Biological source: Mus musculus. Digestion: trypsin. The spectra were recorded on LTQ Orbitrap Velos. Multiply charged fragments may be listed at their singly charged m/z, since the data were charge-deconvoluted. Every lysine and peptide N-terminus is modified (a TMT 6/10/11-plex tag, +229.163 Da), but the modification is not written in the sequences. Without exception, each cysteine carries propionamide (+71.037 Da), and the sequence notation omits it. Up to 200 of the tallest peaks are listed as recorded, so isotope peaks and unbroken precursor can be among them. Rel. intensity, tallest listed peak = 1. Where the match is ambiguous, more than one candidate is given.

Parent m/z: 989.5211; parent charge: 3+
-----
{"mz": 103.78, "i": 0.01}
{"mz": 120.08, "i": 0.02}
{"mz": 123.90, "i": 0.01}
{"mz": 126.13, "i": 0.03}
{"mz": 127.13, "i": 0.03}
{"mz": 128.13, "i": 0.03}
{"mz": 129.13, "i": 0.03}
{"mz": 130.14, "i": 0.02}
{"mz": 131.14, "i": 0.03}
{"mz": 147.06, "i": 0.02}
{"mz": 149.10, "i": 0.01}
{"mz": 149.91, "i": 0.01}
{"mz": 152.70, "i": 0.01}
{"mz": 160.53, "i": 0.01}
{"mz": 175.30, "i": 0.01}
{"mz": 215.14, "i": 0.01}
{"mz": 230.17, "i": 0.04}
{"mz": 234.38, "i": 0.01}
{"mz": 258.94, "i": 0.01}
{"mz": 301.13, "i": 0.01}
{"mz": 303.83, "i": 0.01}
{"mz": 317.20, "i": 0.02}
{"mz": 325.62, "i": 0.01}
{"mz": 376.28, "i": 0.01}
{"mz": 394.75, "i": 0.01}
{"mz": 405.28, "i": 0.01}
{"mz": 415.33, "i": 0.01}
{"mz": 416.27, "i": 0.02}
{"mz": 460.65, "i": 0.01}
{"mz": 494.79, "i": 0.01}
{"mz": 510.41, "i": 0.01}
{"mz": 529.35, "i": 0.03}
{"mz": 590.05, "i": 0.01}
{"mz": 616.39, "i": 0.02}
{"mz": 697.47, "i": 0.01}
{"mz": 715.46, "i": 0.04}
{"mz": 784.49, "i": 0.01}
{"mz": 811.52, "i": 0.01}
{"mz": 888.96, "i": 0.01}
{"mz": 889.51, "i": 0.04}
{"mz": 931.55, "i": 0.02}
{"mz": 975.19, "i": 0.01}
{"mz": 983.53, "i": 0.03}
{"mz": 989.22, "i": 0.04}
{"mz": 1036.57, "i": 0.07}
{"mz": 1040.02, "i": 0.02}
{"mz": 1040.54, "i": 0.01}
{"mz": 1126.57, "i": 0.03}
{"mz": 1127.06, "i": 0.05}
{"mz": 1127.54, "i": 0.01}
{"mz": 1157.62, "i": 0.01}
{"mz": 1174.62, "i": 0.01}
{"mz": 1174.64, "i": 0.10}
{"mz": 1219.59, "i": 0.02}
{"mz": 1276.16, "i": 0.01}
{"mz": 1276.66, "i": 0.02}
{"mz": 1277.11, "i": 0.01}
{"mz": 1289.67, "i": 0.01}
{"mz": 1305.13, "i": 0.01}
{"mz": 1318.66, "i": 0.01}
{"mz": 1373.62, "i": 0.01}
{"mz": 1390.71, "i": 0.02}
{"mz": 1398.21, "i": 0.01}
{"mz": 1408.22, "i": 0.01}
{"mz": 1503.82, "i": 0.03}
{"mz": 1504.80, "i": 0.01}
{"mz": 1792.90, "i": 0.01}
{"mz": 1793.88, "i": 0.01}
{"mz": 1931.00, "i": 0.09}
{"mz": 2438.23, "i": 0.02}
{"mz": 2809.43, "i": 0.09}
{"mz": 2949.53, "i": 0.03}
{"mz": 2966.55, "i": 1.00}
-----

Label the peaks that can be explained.
2966.55 (precursor) | 1174.64 (y8) | 1931.00 (y15) | 1036.57 (b7) | 230.17 (tag ion) | 889.51 (b6) | 715.46 (b5) | 529.35 (b3) | 129.13 (reporter) | 131.14 (reporter) | 128.13 (reporter) | 127.13 (reporter) | 126.13 (reporter) | 983.53 (precursor-H2O+++) | 1126.57 (y17++) | 1503.82 (y11) | 1390.71 (y10) | 1219.59 (y19++) | 616.39 (b4) | 2438.23 (y19) | 130.14 (reporter) | 120.08 (imm. F) | 1276.66 (y20++ iso1) | 416.27 (b2) | 317.20 (b1) | 1792.90 (b14) | 494.79 (y6++) | 1289.67 (y9) | 394.75 (y4++) | 1276.16 (y20++) | 376.28 (y1) | 1157.62 (y8-NH3) | 888.96 (y13++)

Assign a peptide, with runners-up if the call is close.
{"SVLSVCFPGCVLTN[Deamidated]GEAEQQRK": "99%"}

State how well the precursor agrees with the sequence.
Computed m/z 989.5208, giving +0.3 ppm error.

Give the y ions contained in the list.
y1, y4, y6, y8, y9, y10, y11, y13, y15, y17, y19 and y20.

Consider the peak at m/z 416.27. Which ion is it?
m/z: 416.27 | Ion: b2 | Description: the first 2 residues (SV), charge 1+